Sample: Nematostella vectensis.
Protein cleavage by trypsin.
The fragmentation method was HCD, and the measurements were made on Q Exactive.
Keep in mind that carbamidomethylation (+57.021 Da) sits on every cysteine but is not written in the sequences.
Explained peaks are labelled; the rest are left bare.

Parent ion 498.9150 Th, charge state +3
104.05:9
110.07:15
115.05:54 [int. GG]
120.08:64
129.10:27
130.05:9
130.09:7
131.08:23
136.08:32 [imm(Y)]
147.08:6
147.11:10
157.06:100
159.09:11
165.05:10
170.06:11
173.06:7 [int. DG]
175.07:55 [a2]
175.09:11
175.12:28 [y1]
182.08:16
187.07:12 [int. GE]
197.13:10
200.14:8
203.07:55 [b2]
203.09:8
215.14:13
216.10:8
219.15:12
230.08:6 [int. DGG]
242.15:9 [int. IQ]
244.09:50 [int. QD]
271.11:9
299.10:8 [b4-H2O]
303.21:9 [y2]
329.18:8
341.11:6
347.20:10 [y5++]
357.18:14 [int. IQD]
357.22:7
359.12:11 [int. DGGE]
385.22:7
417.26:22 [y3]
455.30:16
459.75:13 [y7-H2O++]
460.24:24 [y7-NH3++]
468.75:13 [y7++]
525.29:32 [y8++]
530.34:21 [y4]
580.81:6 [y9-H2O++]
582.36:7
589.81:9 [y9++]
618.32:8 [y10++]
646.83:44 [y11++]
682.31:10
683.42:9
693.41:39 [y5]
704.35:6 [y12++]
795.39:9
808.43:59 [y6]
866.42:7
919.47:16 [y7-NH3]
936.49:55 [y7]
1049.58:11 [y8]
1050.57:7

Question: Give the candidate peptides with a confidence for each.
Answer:
1. SDGGEIQDYLNKR	firm

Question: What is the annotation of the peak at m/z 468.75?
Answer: At m/z 468.75: y7++, corresponding to the last 7 residues (QDYLNKR), charge 2+.

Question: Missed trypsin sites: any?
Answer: 1 altogether: after K12.

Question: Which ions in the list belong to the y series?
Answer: y1, y2, y3, y4, y5, y6, y7, y8, y9, y10, y11 and y12.

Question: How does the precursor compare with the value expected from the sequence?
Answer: The calculated value is m/z 498.9110, and the resulting error is +8.1 ppm.